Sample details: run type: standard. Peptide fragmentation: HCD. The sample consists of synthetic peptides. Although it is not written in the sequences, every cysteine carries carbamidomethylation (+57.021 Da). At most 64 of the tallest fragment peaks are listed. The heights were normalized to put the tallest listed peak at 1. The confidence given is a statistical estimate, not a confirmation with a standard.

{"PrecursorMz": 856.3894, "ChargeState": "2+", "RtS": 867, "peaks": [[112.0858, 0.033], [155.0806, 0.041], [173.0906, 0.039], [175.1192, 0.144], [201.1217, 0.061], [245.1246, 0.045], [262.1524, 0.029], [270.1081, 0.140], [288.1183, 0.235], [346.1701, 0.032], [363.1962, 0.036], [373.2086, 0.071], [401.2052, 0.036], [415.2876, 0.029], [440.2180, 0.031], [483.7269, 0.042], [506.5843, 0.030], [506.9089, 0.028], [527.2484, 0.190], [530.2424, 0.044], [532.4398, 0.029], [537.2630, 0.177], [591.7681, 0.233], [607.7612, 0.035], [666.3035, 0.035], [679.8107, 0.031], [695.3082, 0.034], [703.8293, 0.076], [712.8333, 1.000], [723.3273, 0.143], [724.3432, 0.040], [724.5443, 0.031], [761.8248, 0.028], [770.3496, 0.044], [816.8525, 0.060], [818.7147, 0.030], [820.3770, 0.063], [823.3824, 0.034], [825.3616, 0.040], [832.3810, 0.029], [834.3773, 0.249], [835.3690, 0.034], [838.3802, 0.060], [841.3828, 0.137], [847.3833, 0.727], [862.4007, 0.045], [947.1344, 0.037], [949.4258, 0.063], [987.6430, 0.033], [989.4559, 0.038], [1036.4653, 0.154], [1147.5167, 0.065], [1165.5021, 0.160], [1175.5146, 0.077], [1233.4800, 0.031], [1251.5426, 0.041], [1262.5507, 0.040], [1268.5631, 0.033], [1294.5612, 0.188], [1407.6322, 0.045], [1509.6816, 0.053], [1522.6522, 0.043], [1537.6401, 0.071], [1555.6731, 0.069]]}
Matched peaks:
imm R-NH3: 112.09
b2-H2O: 155.08
b2: 173.09
y1: 175.12
y2-NH3: 245.12
y2: 262.15
b3-H2O: 270.11
b3: 288.12
y3-NH3: 346.17
y3: 363.20
a4: 373.21
b4: 401.21
y8++: 440.22
y9++: 483.73
y10++: 527.25
b5: 530.24
y5: 537.26
y11++: 591.77
y6: 666.30
y13-H2O++: 703.83
y13++: 712.83
y7: 723.33
y14-NH3++: 761.82
y14++: 770.35
precursor-H2O++: 847.38
y8-NH3: 862.40
y9-NH3: 949.43
b9: 989.46
y10-NH3: 1036.47
a11: 1147.52
y11-NH3: 1165.50
b11: 1175.51
b12: 1262.55
y12-NH3: 1294.56
y13-NH3: 1407.63
y14-NH3: 1522.65
b15: 1537.64
Rank 1: ATDIEESSRGESSTSR (prob. 0.99)
Modified residues: none | Elemental formula: C65H110N22O32 | Calculated mass: 1710.7656 Da | Intensity explained: 77% | Precursor neutral mass: 1710.764 Da | Order not shown by the fragments: A1-T2